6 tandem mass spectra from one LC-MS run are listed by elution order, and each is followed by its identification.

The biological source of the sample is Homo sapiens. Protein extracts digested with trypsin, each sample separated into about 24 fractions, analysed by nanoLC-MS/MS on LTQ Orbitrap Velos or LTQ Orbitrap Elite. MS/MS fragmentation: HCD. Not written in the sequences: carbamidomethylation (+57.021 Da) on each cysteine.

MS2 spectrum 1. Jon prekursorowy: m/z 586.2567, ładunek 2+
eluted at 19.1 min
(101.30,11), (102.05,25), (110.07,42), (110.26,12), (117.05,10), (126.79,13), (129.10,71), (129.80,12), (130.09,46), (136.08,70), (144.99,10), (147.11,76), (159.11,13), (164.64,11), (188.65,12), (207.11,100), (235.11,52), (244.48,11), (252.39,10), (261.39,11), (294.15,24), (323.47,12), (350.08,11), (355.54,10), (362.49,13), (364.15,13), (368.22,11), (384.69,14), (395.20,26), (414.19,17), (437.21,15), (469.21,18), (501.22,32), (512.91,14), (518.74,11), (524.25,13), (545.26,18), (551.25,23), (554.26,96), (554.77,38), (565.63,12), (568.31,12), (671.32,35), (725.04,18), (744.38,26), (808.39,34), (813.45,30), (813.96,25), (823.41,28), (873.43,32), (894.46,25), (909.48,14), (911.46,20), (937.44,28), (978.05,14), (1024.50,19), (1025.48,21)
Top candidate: AYEHFETM(+15.99)K (very high)
Modifications: oxidation on M8; Formula: C52H74N12O17S; Organism: Homo sapiens; Neutral mass: 1170.499 Da; Order not shown by the fragments: A1-Y2
Fragment assignments:
102.05,Imm-E
110.07,Imm-H
129.10,y1-H2O
130.09,y1-NH3
136.08,Imm-Y
147.11,y1
207.11,a2
235.11,b2
294.15,y2
364.15,b3
395.20,y3
437.21,y7-CH4SO 2+
469.21,y7 2+
501.22,b4
524.25,y4
671.32,y5
808.39,y6

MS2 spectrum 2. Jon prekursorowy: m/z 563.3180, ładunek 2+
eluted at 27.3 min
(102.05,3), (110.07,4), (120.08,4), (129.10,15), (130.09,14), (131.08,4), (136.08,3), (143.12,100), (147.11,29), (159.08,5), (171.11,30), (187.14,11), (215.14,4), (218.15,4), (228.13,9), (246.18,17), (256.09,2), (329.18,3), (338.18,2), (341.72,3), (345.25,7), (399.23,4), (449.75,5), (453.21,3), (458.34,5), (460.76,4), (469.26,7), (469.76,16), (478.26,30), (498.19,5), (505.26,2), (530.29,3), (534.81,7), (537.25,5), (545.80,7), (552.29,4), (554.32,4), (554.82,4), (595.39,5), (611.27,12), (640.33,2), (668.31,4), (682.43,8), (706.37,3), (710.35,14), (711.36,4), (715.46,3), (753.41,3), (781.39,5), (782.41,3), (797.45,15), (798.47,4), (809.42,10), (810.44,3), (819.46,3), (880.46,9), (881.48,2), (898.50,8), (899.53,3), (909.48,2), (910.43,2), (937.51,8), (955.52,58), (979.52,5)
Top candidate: GLGTDSHLVVK (very high)
Modifications: none; Formula: C49H84N14O16; Organism: Homo sapiens; Neutral mass: 1124.621 Da; Order not shown by the fragments: none
Fragment assignments:
110.07,Imm-H
129.10,y1-H2O
130.09,y1-NH3
131.08,int. GT-CO
143.12,a2
147.11,y1
159.08,int. GT
171.11,b2
228.13,b3
246.18,y2
329.18,b4
338.18,int. SHL
341.72,y6 2+
345.25,y3
399.23,y7 2+
449.75,y8 2+
453.21,int. DSHL
458.34,y4
469.26,y9-H2O 2+
478.26,y9 2+
534.81,y10 2+
554.32,parent-H2O 2+
554.82,parent-H2O 2+ isotope
595.39,y5
668.31,b7
682.43,y6
781.39,b8
797.45,y7
880.46,b9
881.48,y8-NH3
898.50,y8
937.51,y9-H2O
955.52,y9
979.52,b10

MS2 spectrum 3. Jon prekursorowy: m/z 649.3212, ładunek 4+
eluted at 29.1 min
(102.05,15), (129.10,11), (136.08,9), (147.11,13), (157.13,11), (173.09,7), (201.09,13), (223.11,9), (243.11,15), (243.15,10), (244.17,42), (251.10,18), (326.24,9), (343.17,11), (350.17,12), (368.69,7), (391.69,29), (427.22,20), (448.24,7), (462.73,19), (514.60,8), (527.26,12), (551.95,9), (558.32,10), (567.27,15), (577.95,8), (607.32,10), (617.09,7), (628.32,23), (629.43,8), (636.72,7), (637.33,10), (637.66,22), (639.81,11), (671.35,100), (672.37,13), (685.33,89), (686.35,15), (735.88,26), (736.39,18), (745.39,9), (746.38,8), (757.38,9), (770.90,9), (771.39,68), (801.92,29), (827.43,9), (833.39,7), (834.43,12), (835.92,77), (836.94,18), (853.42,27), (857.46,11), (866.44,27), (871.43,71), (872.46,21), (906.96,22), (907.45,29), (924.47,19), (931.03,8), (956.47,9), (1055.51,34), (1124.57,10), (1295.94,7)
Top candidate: GRDALDGPAAEAEPEHSFDGLRRK (high)
Modifications: none; Formula: C109H172N36O38; Organism: Homo sapiens; Neutral mass: 2593.256 Da; Order not shown by the fragments: G1-G7, P14-E15, H16-D19, G20-R23
Fragment assignments:
102.05,Imm-E
129.10,y1-H2O
147.11,y1
173.09,int. AE-CO
201.09,int. AE
343.17,b7 2+
391.69,b8 2+
427.22,b9 2+
462.73,b10 2+
514.60,y13 3+
527.26,b11 2+
558.32,y9 2+
629.43,y5
637.33,y17 3+
671.35,y11 2+
685.33,b7
735.88,y12 2+
771.39,y13 2+
835.92,y14 2+
853.42,b9
871.43,y15 2+
906.96,y16 2+
1124.57,y21-H2O 2+

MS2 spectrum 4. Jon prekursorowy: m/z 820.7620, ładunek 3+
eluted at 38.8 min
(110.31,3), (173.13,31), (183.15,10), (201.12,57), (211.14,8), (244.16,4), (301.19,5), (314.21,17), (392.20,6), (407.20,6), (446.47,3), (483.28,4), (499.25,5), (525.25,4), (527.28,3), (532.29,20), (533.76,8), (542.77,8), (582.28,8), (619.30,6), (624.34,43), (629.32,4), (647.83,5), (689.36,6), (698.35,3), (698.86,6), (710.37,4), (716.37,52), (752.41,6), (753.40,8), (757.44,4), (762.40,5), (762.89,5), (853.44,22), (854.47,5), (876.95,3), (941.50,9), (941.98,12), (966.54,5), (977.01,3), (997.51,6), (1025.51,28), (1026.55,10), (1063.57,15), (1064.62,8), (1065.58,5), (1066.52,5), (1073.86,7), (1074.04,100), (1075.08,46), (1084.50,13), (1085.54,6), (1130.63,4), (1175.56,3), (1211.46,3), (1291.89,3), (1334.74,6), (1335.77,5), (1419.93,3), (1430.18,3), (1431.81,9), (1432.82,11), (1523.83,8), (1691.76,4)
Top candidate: SLLPPAPEHSPPSSPLTQPPEGPK (high)
Modifications: none; Formula: C111H174N28O35; Organism: Homo sapiens; Neutral mass: 2459.264 Da; Order not shown by the fragments: S1-L2, P5-S10, P11-S14, P15-L16, T17-Q18, P20-E21, P23-K24
Fragment assignments:
173.13,a2
183.15,int. LP-CO
201.12,b2
211.14,int. LP
244.16,y2
301.19,y3
314.21,b3
527.28,y5
532.29,y10 2+
624.34,y6
716.37,y14 2+
853.44,y8
1025.51,y20 2+
1063.57,y10
1074.04,y21 2+

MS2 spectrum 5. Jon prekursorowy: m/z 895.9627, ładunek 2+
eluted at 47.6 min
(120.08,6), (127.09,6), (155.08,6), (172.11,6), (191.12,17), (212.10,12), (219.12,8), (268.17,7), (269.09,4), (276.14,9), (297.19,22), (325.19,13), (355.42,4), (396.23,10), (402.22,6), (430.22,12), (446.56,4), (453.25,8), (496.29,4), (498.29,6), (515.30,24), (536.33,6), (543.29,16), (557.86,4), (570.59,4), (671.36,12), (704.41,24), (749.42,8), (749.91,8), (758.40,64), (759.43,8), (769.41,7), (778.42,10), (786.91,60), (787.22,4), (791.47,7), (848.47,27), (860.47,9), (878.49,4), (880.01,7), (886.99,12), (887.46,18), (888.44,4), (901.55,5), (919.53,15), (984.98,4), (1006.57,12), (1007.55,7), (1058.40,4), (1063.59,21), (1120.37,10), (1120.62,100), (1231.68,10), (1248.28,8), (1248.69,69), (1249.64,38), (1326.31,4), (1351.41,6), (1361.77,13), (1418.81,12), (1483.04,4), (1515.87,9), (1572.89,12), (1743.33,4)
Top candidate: AFGPGLQGGSAGSPARFTI (high)
Modifications: none; Formula: C80H123N23O24; Organism: Homo sapiens; Neutral mass: 1789.911 Da; Order not shown by the fragments: A1-F2, P4-G5, G8-A11, G12-S13, P14-A15, R16-I19
Fragment assignments:
120.08,Imm-F
191.12,a2
212.10,int. GPG
219.12,b2
268.17,int. PGL
276.14,b3
325.19,int. GPGL
396.23,int. PGLQ
430.22,b5
453.25,int. PGLQG
536.33,y4
543.29,b6
671.36,b7
704.41,y6
758.40,y16 2+
786.91,y17 2+
848.47,y8
887.46,parent-NH3 2+

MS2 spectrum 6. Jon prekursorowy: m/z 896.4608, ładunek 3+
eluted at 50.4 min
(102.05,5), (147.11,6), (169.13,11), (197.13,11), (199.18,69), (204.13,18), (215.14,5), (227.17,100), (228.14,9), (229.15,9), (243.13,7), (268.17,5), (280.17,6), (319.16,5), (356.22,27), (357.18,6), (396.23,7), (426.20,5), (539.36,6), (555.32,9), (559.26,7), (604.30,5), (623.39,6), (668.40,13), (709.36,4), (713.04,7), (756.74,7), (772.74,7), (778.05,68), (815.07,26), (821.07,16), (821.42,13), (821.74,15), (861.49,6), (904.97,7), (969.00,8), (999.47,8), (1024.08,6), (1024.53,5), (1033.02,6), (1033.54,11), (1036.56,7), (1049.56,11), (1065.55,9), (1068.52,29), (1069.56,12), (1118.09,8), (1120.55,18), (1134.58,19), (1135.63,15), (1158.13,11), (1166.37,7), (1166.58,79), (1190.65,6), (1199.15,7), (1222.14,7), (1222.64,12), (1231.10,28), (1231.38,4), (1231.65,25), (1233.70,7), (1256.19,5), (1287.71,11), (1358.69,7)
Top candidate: ILEPVAQQISHLVIM(+15.99)HEEGEVDGK (high)
Modifications: oxidation on M15; Formula: C117H191N31O39S; Organism: Homo sapiens; Neutral mass: 2686.361 Da; Order not shown by the fragments: P4-V5, Q7-E18, G19-V21
Fragment assignments:
102.05,Imm-E
147.11,y1
169.13,int. PV-CO
197.13,int. PV
199.18,a2
204.13,y2
215.14,int. LE-CO
227.17,b2
243.13,int. LE
268.17,int. PVA
319.16,y3
356.22,b3
396.23,int. PVAQ
604.30,y6
623.39,b6
778.05,y21 3+
821.07,y22 3+
861.49,b8-H2O
969.00,b17-H2O 2+
1033.02,y18 2+
1033.54,b18-H2O 2+
1068.52,y19 2+
1134.58,y21-CH4SO 2+
1166.58,y21 2+
1231.10,y22 2+